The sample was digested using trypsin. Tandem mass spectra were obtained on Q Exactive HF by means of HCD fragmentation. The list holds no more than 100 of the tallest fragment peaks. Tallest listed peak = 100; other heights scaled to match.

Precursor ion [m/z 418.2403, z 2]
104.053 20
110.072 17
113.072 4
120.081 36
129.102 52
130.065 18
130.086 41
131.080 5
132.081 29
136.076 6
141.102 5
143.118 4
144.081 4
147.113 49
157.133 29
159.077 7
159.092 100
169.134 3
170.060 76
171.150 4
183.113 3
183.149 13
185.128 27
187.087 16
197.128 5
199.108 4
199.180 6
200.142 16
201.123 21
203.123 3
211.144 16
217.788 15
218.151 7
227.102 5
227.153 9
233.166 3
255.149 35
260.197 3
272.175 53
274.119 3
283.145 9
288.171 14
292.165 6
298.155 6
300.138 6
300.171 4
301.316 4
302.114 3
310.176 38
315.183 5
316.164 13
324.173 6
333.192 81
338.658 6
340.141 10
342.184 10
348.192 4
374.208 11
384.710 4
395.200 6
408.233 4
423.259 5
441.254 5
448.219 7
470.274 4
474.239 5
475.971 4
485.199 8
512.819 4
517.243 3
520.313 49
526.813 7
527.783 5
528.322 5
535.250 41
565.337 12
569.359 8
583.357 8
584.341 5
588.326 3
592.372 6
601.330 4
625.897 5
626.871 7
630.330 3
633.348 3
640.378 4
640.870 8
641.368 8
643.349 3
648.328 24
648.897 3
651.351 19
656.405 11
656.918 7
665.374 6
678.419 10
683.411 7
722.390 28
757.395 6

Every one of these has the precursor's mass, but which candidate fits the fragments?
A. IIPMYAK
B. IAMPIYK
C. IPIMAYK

The answer is B.

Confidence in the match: near certain, 99%
Peaks accounted for: 104.053 [imm(M)], 129.102 [y1-H2O], 130.086 [y1-NH3], 136.076 [imm(Y)], 147.113 [y1], 157.133 [a2], 185.128 [b2], 288.171 [a3], 292.165 [y2-H2O], 298.155 [b3-H2O], 300.138 [internal-AMP], 310.176 [y2], 342.184 [internal-MPI], 374.208 [internal-PIY], 423.259 [y3], 520.313 [y4], 651.351 [y5], 722.390 [y6]